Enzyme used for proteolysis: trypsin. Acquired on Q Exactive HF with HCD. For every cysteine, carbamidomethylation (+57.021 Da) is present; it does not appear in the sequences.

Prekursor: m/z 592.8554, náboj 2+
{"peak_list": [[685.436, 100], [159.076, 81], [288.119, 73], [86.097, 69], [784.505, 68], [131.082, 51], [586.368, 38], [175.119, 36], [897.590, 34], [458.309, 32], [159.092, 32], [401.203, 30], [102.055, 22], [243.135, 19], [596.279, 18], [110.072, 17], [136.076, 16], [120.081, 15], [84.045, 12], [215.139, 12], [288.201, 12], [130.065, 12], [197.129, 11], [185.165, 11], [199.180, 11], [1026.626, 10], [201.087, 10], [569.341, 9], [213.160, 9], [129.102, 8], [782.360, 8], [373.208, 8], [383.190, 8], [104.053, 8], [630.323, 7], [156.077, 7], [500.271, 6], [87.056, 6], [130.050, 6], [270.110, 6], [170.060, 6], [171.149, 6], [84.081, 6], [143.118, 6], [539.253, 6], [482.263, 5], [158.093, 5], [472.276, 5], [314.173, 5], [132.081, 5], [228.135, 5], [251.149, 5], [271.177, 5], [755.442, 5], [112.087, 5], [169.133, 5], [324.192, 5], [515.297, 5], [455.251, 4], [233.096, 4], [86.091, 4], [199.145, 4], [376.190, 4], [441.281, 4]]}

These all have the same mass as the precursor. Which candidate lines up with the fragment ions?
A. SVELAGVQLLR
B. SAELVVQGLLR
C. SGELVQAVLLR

(B)
Per candidate, the matched b and y ions number 4 for A, 12 for B and 2 for C.

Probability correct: 0.99
Assigned peaks:
84.045 imm(E-H2O)
86.097 imm(L/I)
102.055 imm(E)
112.087 imm(R-NH3)
131.082 a2
158.093 y1-NH3
159.076 b2
171.149 VV-CO internal
175.119 y1
185.165 LV-CO internal
199.145 VV internal
201.087 AE internal
213.160 LV internal
215.139 EL-CO internal
228.135 VQ internal
243.135 EL internal
270.110 b3-H2O
271.177 y2-NH3
288.119 b3
288.201 y2
314.173 AEL internal
373.208 a4
383.190 b4-H2O
401.203 b4
441.281 y4-NH3
458.309 y4
472.276 a5
482.263 b5-H2O
500.271 b5
569.341 y5-NH3
586.368 y5
685.436 y6
784.505 y7
897.590 y8
1026.626 y9